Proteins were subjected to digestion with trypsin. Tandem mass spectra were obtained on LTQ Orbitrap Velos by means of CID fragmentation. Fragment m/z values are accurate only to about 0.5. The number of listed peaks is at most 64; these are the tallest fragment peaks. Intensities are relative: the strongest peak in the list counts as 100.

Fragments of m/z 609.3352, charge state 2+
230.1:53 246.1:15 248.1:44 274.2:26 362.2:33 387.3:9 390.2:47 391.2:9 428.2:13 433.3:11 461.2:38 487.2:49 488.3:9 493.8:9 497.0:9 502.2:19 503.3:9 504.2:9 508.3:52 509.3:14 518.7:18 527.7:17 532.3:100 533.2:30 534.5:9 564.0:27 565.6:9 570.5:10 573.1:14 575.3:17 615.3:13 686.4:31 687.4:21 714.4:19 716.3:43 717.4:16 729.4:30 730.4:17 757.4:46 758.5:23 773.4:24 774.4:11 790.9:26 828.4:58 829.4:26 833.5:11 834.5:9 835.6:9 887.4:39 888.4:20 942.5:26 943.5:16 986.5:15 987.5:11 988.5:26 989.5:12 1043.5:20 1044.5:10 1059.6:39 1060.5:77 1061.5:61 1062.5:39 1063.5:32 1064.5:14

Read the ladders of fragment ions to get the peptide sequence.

Precursor (2+) at m/z 609.3352: neutral mass 1216.656 Da.

From a start of water plus a proton (19.018), the y ions read from the C-terminal end:
y ion 502.2: +483.2 = a gap of unknown composition
y ion 615.3: +113.1 = L/I
y ion 686.4: +71.1 = A
y ion 757.4: +71.0 = A
y ion 828.4: +71.0 = A
Mass difference, last y ion to MH+: 389.3 = C(+57.02) with the terminal +229.16

Take a proton (1.007) as the start and read the b series from the N-terminus:
b1 390.2: +389.2 = C(+57.02) with the terminal +229.16
b2 461.2: +71.0 = A
b3 532.3: +71.1 = A
b5 716.3: +184.0 = a mass that would fit A + L/I, or P + S
b6 773.4: +57.1 = G
b7 887.4: +114.0 = N
b8 986.5: +99.1 = V
b9 1043.5: +57.0 = G
From the end of the b ladder to the whole peptide (MH+, less water): 156.2 = R

The matched peptide is [TMT6plex]-C[Carbamidomethyl]AAALGNVGR, calculated mass 1216.655 Da. The steps do not tell L from I, so the letters chosen there are not shown by the ladders.

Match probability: 99%
Peak identities: b3 at 532.3, y9 at 828.4, b1 at 390.2, y8 at 757.4, b5 at 716.3, b7 at 887.4, b2 at 461.2, a1 at 362.2, y7 at 686.4, b3 13C at 533.2, y9 13C at 829.4, b6 at 773.4, y8 13C at 758.5, b7 13C at 888.4, b9 at 1043.5, y5 at 502.2, a4 at 575.3, b5 13C at 717.4, b8 at 986.5, y4-17 at 428.2, y6 at 615.3, b8 13C at 987.5, b6 13C at 774.4, b9 13C at 1044.5, a3 at 504.2, b1 13C at 391.2